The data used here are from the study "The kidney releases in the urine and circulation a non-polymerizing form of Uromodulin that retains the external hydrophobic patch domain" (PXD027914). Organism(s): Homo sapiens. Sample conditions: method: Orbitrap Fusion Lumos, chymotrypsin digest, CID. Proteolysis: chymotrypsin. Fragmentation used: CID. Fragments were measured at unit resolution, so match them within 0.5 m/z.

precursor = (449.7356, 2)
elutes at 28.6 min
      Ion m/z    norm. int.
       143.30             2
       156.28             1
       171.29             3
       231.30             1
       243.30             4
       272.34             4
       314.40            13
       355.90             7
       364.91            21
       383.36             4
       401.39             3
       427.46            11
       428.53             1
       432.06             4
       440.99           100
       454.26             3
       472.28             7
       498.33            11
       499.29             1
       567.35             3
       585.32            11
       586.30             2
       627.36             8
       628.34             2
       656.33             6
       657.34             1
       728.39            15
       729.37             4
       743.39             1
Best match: GLTEAIASH
Confidence in the match: 99%
PTMs: none
Monoisotopic mass: 897.4556 Da
Precursor mass error: +1.2 ppm
Matched intensity: 97%
Backbone bonds with an ion: 7 of 8
Protein match: Lysosomal alpha-glucosidase (GAA, P10253)
Precursor neutral mass: 897.457 Da
Interpreted peaks: 143.30 is a2, 156.28 is y1, 171.29 is b2, 243.30 is y2, 272.34 is b3, 314.40 is y3 or y6++, 355.90 is y7-H2O++, 364.91 is y7++, 383.36 is b4-H2O, 401.39 is b4, 427.46 is y4, 428.53 is y4 M+1, 440.99 is precursor-H2O++, 454.26 is b5-H2O, 472.28 is b5, 498.33 is y5, 499.29 is y5 M+1, 567.35 is b6-H2O, 585.32 is b6, 586.30 is b6 M+1, 627.36 is y6, 628.34 is y6 M+1, 656.33 is b7, 657.34 is b7 M+1, 728.39 is y7, 729.37 is y7 M+1